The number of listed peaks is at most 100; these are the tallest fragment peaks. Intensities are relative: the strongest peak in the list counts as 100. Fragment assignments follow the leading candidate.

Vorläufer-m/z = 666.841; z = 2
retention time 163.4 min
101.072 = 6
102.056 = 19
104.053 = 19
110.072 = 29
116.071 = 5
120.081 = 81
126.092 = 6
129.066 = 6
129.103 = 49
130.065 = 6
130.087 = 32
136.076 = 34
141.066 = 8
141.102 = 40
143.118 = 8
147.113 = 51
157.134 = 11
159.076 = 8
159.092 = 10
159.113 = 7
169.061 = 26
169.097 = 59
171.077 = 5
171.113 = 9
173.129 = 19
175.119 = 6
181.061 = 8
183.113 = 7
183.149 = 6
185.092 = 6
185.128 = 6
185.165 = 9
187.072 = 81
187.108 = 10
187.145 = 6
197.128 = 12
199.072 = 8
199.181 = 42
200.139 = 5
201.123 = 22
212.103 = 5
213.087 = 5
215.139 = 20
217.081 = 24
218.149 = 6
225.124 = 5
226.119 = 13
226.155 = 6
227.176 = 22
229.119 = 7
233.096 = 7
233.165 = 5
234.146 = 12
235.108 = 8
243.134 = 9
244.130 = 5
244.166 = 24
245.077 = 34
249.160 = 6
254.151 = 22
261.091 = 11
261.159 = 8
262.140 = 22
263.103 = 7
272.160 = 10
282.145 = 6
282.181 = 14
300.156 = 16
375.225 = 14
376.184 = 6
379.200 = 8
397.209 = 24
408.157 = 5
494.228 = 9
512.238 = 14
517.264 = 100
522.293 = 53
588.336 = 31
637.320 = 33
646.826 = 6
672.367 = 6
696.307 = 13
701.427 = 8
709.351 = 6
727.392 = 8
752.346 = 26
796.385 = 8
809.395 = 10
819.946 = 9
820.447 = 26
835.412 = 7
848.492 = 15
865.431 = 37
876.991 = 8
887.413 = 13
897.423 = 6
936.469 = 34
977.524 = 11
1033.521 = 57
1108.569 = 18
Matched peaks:
* 517.264 = y9++
* 120.081 = F immonium
* 187.072 = b2
* 169.097 = internal PA
* 1033.521 = y9
* 522.293 = y4
* 147.113 = y1
* 129.103 = y1-H2O
* 141.102 = internal PA-CO
* 865.431 = y7
* 936.469 = y8
* 637.320 = y5
* 130.087 = y1-NH3
* 169.061 = b2-H2O
* 752.346 = y6
* 397.209 = b4
* 201.123 = internal LD-CO
* 262.140 = y2
* 102.056 = a1
* 300.156 = b3
* 512.238 = internal PALDN[+0.9840]
* 282.181 = internal IPA
* 375.225 = y3
* 157.134 = internal AL-CO
* 272.160 = a3
* 171.113 = internal GI
* 159.076 = a2
* 261.159 = internal FL
* 235.108 = internal N[+0.9840]F-CO
* 143.118 = internal GI-CO
* 379.200 = b4-H2O
* 229.119 = internal LD
* 263.103 = internal N[+0.9840]F
* 282.145 = b3-H2O
* 185.128 = internal AL
* 244.130 = y2-H2O
* 233.165 = internal FL-CO
Potential peptides:
1. EGIPALDN[+0.9840]FLDK	0.99
Mods: deamidation on N8; Formula: C60H93N13O21; Calculated monoisotopic mass: 1331.6609 Da; Bond coverage: 10 of 11; Protein match: Elongation factor 2 (EEF2, P13639); Location: 846-857; Organism: Homo sapiens; Precursor neutral mass: 1331.667 Da; Stretches of unproven order: E1-G2

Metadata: The sample was obtained from Homo sapiens. Recorded for this sample: method: Q Exactive, LC-MS/MS. The sample was digested using trypsin. Frag. method: HCD.